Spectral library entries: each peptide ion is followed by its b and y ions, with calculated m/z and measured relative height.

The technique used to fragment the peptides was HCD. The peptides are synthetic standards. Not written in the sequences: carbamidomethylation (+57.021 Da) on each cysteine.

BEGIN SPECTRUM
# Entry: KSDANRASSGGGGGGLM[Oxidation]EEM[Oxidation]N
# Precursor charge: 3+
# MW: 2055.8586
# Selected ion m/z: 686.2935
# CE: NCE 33
# m/z | Intensität | Zuordnung
133.06 | 350 | y1
216.13 | 30 | b2
280.10 | 720 | y2
331.16 | 60 | b3
409.14 | 50 | y3
415.71 | 20 | b8²⁺
459.23 | 20 | b9²⁺
487.74 | 20 | b10²⁺
516.24 | 40 | b5
538.18 | 10 | y4
544.76 | 40 | b12²⁺
573.27 | 50 | b13²⁺
601.78 | 90 | b14²⁺
630.29 | 640 | b15²⁺
672.34 | 30 | b6
685.22 | 20 | y5
686.83 | 1000 | b16²⁺
743.38 | 20 | b7
760.35 | 480 | b17²⁺
824.87 | 290 | b18²⁺
830.41 | 20 | b8
889.39 | 250 | b19²⁺
962.91 | 40 | b20²⁺
974.47 | 10 | b10
1031.49 | 10 | b11
1088.51 | 10 | b12
1145.53 | 20 | b13
1259.57 | 30 | b15
1372.66 | 10 | b16
END SPECTRUM

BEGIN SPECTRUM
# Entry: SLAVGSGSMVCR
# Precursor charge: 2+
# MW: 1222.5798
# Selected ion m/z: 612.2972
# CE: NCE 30
# m/z | Intensität | Zuordnung
175.12 | 40 | y1
201.12 | 400 | b2
272.16 | 530 | b3
335.15 | 40 | y2
371.23 | 40 | b4
434.22 | 40 | y3
476.72 | 20 | y9²⁺
565.26 | 40 | y4
652.29 | 50 | y5
709.31 | 160 | y6
796.34 | 180 | y7
853.37 | 1000 | y8
952.43 | 280 | y9
1023.47 | 200 | y10
END SPECTRUM

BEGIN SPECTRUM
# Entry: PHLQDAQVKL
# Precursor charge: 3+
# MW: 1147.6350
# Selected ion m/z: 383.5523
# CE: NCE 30
# m/z | Intensität | Zuordnung
132.10 | 100 | y1
235.12 | 1000 | b2
238.63 | 140 | b4²⁺
244.17 | 10 | y4²⁺
260.20 | 500 | y2
296.15 | 210 | b5²⁺
331.67 | 30 | b6²⁺
348.20 | 180 | b3
359.27 | 220 | y3
476.26 | 110 | b4
487.32 | 100 | y4
558.36 | 60 | y5
591.29 | 410 | b5
662.33 | 80 | b6
673.39 | 40 | y6
790.38 | 30 | b7
END SPECTRUM

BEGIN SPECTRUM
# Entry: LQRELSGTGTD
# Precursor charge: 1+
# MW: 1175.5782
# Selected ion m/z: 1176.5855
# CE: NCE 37
# m/z | Intensität | Zuordnung
242.15 | 1000 | b2
398.25 | 620 | b3
527.29 | 360 | b4
640.38 | 90 | b5
727.41 | 90 | b6
784.43 | 110 | b7
935.44 | 240 | y9
1043.55 | 200 | b10
END SPECTRUM

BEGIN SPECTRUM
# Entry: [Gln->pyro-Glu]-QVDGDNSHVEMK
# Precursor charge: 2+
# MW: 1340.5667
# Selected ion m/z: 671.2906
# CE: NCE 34
# m/z | Intensität | Zuordnung
147.11 | 1000 | y1
211.11 | 360 | b2
278.15 | 950 | y2
326.13 | 260 | b3
365.68 | 40 | y6²⁺
383.16 | 110 | b4
407.20 | 400 | y3
422.70 | 160 | y7²⁺
468.20 | 60 | b9²⁺
480.22 | 70 | y8²⁺
498.18 | 80 | b5
506.26 | 420 | y4
508.73 | 310 | y9²⁺
566.24 | 270 | y10²⁺
612.23 | 20 | b6
643.32 | 310 | y5
699.26 | 180 | b7
730.36 | 270 | y6
836.32 | 340 | b8
844.40 | 210 | y7
935.39 | 210 | b9
959.43 | 80 | y8
1016.45 | 120 | y9
1064.43 | 300 | b10
1131.47 | 150 | y10
1195.47 | 80 | b11
END SPECTRUM

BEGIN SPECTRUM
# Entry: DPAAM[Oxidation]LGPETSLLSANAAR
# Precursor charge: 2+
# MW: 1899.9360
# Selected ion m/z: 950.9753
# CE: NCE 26
# m/z | Intensität | Zuordnung
175.12 | 90 | y1
213.09 | 80 | b2
246.16 | 70 | y2
284.12 | 330 | b3
317.19 | 70 | y3
355.16 | 450 | b4
431.24 | 130 | y4
502.20 | 830 | b5
502.27 | 130 | y5
589.31 | 380 | y6
615.28 | 1000 | b6
643.84 | 50 | y13²⁺
672.30 | 720 | b7
700.38 | 60 | y14²⁺
702.39 | 190 | y7
773.90 | 200 | y15²⁺
809.42 | 180 | y16²⁺
815.47 | 110 | y8
844.94 | 50 | y17²⁺
893.46 | 200 | y18²⁺
898.40 | 70 | b9
902.51 | 220 | y9
999.45 | 50 | b10
1003.55 | 170 | y10
1086.48 | 30 | b11
1132.60 | 30 | y11
1199.56 | 30 | b12
1229.65 | 710 | y12
1286.67 | 940 | y13
1312.65 | 40 | b13
1399.75 | 170 | y14
1546.79 | 10 | y15
END SPECTRUM

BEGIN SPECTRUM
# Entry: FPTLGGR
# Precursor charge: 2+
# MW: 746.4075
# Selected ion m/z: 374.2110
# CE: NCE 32
# m/z | Intensität | Zuordnung
175.12 | 70 | y1
232.14 | 20 | y2
245.13 | 60 | b2
289.16 | 290 | y3
300.68 | 320 | y6²⁺
346.18 | 10 | b3
402.25 | 540 | y4
459.26 | 60 | b4
503.29 | 1000 | y5
600.35 | 290 | y6
END SPECTRUM

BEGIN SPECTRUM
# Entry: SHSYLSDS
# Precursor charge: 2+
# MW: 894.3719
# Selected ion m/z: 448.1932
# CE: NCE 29
# m/z | Intensität | Zuordnung
106.05 | 1000 | y1
221.08 | 490 | y2
395.67 | 140 | b7²⁺
475.19 | 150 | b4
588.28 | 190 | b5
675.31 | 280 | b6
790.34 | 370 | b7
END SPECTRUM

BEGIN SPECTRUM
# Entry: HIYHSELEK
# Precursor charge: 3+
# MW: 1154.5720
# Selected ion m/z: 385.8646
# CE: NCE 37
# m/z | Intensität | Zuordnung
147.11 | 590 | y1
251.15 | 850 | b2
276.14 | 1000 | b4²⁺
319.66 | 710 | b5²⁺
371.69 | 100 | y6²⁺
384.18 | 320 | b6²⁺
389.24 | 160 | y3
414.21 | 750 | b3
518.28 | 70 | y4
551.27 | 200 | b4
605.31 | 180 | y5
638.30 | 60 | b5
767.35 | 60 | b6
END SPECTRUM

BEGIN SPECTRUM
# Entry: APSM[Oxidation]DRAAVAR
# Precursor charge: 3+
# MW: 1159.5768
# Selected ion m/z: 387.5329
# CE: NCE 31
# m/z | Intensität | Zuordnung
169.10 | 54 | b2
175.12 | 143 | y1
246.16 | 36 | y2
322.20 | 232 | y6²⁺
345.22 | 54 | y3
373.17 | 18 | b7²⁺
379.72 | 125 | y7²⁺
416.26 | 54 | y4
453.23 | 161 | y8²⁺
487.30 | 89 | y5
496.75 | 1000 | y9²⁺
545.28 | 250 | y10²⁺
END SPECTRUM

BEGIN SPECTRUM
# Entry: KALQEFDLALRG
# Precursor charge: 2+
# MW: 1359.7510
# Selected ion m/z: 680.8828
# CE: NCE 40
# m/z | Intensität | Zuordnung
200.14 | 150 | b2
232.14 | 100 | y2
313.22 | 110 | b3
345.22 | 90 | y3
416.26 | 180 | y4
441.28 | 10 | b4
529.35 | 1000 | y5
570.32 | 10 | b5
644.37 | 200 | y6
791.44 | 400 | y7
832.42 | 20 | b7
920.48 | 400 | y8
945.50 | 10 | b8
1048.54 | 300 | y9
1161.63 | 270 | y10
1232.66 | 250 | y11
END SPECTRUM

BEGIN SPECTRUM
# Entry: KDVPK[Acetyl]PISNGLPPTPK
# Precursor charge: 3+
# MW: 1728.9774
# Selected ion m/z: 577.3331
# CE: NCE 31
# m/z | Intensität | Zuordnung
147.11 | 70 | y1
244.17 | 90 | y2
270.16 | 130 | y5²⁺
305.68 | 120 | b5²⁺
343.20 | 130 | b3
354.21 | 50 | b6²⁺
442.27 | 20 | y4
454.27 | 50 | b8²⁺
511.29 | 50 | b9²⁺
539.32 | 1000 | y5
539.80 | 130 | b10²⁺
560.82 | 20 | y11²⁺
610.36 | 570 | b5
652.40 | 20 | y6
709.42 | 120 | y7
820.49 | 130 | b7
823.47 | 110 | y8
907.52 | 20 | b8
910.50 | 240 | y9
1078.59 | 160 | b10
1120.64 | 50 | y11
END SPECTRUM